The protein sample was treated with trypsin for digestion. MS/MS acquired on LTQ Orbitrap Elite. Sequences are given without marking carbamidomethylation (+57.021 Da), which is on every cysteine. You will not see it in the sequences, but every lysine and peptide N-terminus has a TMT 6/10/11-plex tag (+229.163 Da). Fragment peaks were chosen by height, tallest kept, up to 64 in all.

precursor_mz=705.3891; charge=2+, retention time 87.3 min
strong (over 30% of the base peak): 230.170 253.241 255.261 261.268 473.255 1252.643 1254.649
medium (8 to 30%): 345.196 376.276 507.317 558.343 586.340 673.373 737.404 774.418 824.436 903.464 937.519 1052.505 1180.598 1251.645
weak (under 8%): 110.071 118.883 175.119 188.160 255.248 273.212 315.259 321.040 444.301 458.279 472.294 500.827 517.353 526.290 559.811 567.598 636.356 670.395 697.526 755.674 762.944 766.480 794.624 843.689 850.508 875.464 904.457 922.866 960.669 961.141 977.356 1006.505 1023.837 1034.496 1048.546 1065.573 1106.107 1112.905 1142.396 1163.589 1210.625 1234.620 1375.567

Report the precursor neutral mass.
Take the m/z, subtract 1.00728, multiply what remains by 2, and you get 1408.764 Da.

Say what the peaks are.
- cleaved tag, 230.170
- b1, 345.196
- y1, 376.276
- b2, 473.255
- y2, 507.317
- a3, 558.343
- b3, 586.340
- y3, 636.356
- b4, 673.373
- y4, 737.404
- b5, 774.418
- y5, 824.436
- a6, 875.464
- b6, 903.464
- y6, 937.519
- a7, 1006.505
- b7, 1034.496
- y7-17, 1048.546
- y7, 1065.573

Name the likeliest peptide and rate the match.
{"DQLSTEMK": "99%"}